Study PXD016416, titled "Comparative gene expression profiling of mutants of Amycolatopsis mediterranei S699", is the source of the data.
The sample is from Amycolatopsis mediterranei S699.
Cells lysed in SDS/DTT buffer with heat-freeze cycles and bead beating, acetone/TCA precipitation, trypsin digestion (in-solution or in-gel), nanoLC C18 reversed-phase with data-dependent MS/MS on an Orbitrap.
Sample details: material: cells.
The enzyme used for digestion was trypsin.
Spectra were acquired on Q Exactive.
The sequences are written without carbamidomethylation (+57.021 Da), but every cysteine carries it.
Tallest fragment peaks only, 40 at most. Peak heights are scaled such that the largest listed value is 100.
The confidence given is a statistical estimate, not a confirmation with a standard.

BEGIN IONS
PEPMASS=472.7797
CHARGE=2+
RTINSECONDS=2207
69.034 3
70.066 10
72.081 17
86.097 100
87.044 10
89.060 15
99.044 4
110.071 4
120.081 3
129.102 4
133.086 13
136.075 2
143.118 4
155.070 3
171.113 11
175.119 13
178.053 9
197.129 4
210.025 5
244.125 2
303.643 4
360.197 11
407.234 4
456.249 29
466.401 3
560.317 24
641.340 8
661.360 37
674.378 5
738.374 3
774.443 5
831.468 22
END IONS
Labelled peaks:
175.119 → y1
360.197 → y3
560.317 → y5
661.360 → y6
774.443 → y7
831.468 → y8
171.113 → b2
456.249 → y4-NH3
407.234 → y8-H2O++
143.118 → a2
86.097 → imm. L/I
Rank 1: LGLTSLGQR - almost certain
Mods: none; Chemical formula: C40H73N13O13; Monoisotopic mass: 943.5451 Da; Error: -0.2 ppm; Explained intensity: 66%; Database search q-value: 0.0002; Residues the ladder does not order: S5-L6, G7-Q8